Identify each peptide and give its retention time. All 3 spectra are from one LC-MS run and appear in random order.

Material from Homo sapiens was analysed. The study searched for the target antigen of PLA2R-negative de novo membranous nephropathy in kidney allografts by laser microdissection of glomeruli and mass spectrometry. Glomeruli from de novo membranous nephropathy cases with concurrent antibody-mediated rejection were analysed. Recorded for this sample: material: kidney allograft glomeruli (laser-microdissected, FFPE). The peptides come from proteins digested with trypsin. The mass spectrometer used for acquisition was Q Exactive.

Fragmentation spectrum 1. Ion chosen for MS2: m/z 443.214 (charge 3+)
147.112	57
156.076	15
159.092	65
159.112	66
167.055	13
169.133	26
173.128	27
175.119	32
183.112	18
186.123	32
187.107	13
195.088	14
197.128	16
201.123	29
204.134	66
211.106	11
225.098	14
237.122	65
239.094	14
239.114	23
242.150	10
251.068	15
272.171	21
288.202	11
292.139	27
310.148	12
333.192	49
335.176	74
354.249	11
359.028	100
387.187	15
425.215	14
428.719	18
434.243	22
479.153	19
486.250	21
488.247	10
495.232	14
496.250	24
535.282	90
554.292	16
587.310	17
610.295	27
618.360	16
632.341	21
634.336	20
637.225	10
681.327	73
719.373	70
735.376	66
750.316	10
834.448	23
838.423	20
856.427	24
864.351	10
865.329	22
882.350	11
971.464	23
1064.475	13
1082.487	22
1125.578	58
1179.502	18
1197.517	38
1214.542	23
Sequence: LNEN[Deamidated]HSGELWK, 0.90 / LN[Deamidated]ENHSGELWK, 0.05
The doubt is over which residue is modified.
What each peak is under the best match: 719.373 = y_6; 159.092 = Imm-W; 147.112 = y_1; 333.192 = y_2; 1197.517 = y_10-NH3; 856.427 = y_7; 1214.542 = y_10; 971.464 = y_8; 1082.487 = y_9-H2O; 865.329 = b_8-NH3; 632.341 = y_5; 838.423 = y_7-H2O; 428.719 = y_7++; 387.187 = internal SGEL; 882.350 = b_8; 211.106 = b_2-NH3; 864.351 = b_8-H2O
RT (min): 48.1

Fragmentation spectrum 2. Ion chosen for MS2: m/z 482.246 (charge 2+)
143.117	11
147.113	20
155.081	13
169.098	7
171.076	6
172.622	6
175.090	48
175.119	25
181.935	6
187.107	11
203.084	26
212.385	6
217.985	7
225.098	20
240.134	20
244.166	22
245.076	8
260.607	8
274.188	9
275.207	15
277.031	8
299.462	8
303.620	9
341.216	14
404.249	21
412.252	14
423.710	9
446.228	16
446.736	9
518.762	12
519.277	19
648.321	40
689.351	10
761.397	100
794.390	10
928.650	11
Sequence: AMLEN[Deamidated]EKK, 0.99
What each peak is: 761.397 = y_6; 175.090 = a_2; 648.321 = y_5; 203.084 = b_2; 404.249 = y_3; 147.113 = y_1; 519.277 = y_4; 275.207 = y_2; 245.076 = internal EN[Deamidated]
RT (min): 21.5

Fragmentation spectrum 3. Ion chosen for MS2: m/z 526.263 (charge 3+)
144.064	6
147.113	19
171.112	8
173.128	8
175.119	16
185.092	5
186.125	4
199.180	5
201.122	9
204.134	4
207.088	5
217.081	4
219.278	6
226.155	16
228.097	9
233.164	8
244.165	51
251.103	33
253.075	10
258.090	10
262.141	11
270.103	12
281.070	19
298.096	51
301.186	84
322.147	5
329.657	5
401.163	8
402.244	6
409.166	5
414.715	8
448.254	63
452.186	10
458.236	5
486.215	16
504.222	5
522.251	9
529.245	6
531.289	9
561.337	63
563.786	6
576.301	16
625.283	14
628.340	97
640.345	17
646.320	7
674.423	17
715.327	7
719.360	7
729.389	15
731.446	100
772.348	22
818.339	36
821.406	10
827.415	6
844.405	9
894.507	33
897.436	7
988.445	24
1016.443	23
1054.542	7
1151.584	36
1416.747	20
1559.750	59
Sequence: C[Carbamidomethyl]HKPC[Carbamidomethyl]YGILFGPK, 0.99
What each peak is: 731.446 = y_7; 301.186 = y_3; 561.337 = y_5; 448.254 = y_4; 244.165 = y_2; 298.096 = b_2; 1151.584 = y_10; 894.507 = y_8; 988.445 = a_8; 1016.443 = b_8; 1416.747 = y_12; 147.113 = y_1; 640.345 = y_11++; 674.423 = y_6; 576.301 = y_10++; 226.155 = y_2-H2O; 270.103 = a_2; 258.090 = internal PC[Carbamidomethyl]; 452.186 = b_7++; 171.112 = internal GI; 1054.542 = y_9; 409.166 = b_3-NH3
RT (min): 62.4